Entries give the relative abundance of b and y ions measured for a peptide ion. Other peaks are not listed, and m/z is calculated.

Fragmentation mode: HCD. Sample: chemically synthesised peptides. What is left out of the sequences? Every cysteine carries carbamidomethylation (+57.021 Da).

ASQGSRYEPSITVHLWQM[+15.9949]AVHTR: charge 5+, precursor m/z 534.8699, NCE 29
413.226 100 "y3"
647.827 78 "y10 2+"
159.076 59 "b2"
597.982 58 "y15 3+"
583.331 55 "y5"
512.294 52 "y4"
747.885 42 "y12 2+"
432.221 40 "y10 3+"
795.402 39 "y20 3+"
579.298 37 "y9 2+"
730.366 30 "y6"
522.756 28 "y8 2+"
697.362 24 "y11 2+"
847.943 24 "y14 2+"
858.425 23 "y7"
896.470 23 "y15 2+"
498.926 22 "y12 3+"
1044.504 22 "y8"
207.116 20 "y3 2+"
276.167 17 "y2"
175.119 15 "y1"
804.427 15 "y13 2+"
639.310 14 "b12 2+"
465.243 11 "y11 3+"
879.396 11 "b8"
256.651 10 "y4 2+"
429.716 10 "y7 2+"
565.631 10 "y14 3+"
292.169 8 "y5 2+"
832.741 7 "b22 3+"
365.687 6 "y6 2+"
587.290 6 "b6"
1157.588 6 "y9"
287.135 5 "b3"
536.621 5 "y13 3+"

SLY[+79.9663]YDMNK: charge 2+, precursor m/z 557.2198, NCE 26
913.316 100 "y6"
201.123 27 "b2"
670.286 26 "y5"
513.704 23 "y7 2+"
444.153 20 "b3"
147.113 13 "y1"
392.196 10 "y3"
261.156 9 "y2"
507.223 7 "y4"
722.243 5 "b5"
1026.400 1 "y7"

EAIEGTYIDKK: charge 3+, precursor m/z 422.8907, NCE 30
275.208 100 "y2"
390.235 60 "y3"
503.319 60 "y4"
412.729 45 "y7 2+"
666.382 45 "y5"
147.113 40 "y1"
477.251 32 "y8 2+"
824.451 31 "y7"
333.695 20 "y5 2+"
384.219 14 "y6 2+"
533.793 14 "y9 2+"
953.494 14 "y8"
201.087 10 "b2"
767.430 9 "y6"
138.108 4 "y2 2+"
314.171 4 "b3"
252.163 2 "y4 2+"
500.235 2 "b5"
569.311 2 "y10 2+"

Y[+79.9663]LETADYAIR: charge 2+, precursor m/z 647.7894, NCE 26
809.415 100 "y7"
938.458 88 "y8"
357.121 64 "b2"
708.367 53 "y6"
637.330 43 "y5"
522.303 21 "y4"
175.119 18 "y1"
359.240 17 "y3"
486.164 11 "b3"
587.211 11 "b4"
288.203 10 "y2"
658.248 5 "b5"
526.275 3 "y9 2+"
1051.542 3 "y9"
469.733 1 "y8 2+"
773.275 1 "b6"
936.339 1 "b7"

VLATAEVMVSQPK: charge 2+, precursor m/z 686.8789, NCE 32
213.160 100 "b2"
1160.598 64 "y11"
689.365 53 "y6"
244.166 51 "y2"
917.476 46 "y8"
1089.561 41 "y10"
788.433 40 "y7"
988.513 40 "y9"
459.256 37 "y4"
284.197 26 "b3"
558.325 26 "y5"
372.224 11 "y3"
385.245 9 "b4"
585.324 6 "b6"
147.113 5 "y1"
456.282 4 "b5"
1273.682 4 "y12"
545.284 3 "y10 2+"
815.433 3 "b8"

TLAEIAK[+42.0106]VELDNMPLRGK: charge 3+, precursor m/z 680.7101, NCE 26
913.496 100 "y16 2+"
215.139 30 "b2"
756.914 24 "y13 2+"
813.456 21 "y14 2+"
877.977 19 "y15 2+"
286.176 9 "b3"
570.372 9 "y5"
815.456 5 "y7"
1172.609 5 "y10"
415.219 4 "b4"
636.342 4 "y11 2+"
1043.567 4 "y9"
147.113 3 "y1"
930.483 3 "y8"
1271.678 3 "y11"

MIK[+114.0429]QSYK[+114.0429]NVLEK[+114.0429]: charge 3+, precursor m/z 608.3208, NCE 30
261.156 100 "y1"
390.198 43 "y2"
503.282 42 "y3"
789.915 39 "y10 2+"
245.132 33 "b2"
487.270 33 "b3"
602.351 21 "y4"
716.394 19 "y5"
660.840 18 "b9 2+"
846.457 16 "y11 2+"
554.284 14 "b7 2+"
615.328 14 "b4"
717.382 11 "b10 2+"
781.903 11 "b11 2+"
958.532 11 "y6"
561.301 9 "y7 2+"
865.424 9 "b6"
702.360 8 "b5"